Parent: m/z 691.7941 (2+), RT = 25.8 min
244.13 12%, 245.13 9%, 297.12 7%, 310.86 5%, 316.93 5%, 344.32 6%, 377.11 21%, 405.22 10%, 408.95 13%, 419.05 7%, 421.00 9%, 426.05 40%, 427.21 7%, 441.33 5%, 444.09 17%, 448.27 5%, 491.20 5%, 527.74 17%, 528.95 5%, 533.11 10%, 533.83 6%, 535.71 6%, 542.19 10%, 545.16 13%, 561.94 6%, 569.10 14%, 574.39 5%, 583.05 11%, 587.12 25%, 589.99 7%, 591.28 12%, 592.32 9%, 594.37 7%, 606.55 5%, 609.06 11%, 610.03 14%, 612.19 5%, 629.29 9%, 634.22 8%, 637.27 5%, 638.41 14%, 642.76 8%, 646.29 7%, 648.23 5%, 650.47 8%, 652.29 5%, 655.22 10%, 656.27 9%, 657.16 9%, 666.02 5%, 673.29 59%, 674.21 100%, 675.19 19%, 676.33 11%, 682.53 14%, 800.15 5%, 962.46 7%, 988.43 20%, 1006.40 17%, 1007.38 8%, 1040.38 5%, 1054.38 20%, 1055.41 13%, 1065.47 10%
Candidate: EAQPPHMSQPNM(ox) (confidence 95%)
Modifications: oxidation on M12; Share of listed intensity explained: 22%; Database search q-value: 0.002; Measured neutral mass: 1381.574 Da; Order taken from the database: E1-Q3, P5-Q9, P10-M12
Matched peaks:
377.11 → y3
408.95 → b4-NH3
426.05 → b4
427.21 → b4 13C
527.74 → y9 2+
988.43 → b9-H2O
1006.40 → b9
1007.38 → b9 13C
1054.38 → y9
1055.41 → y9 13C

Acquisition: Enzyme used for proteolysis: trypsin. Fragmentation = CID. Fragments were measured at unit resolution, so match them within 0.5 m/z.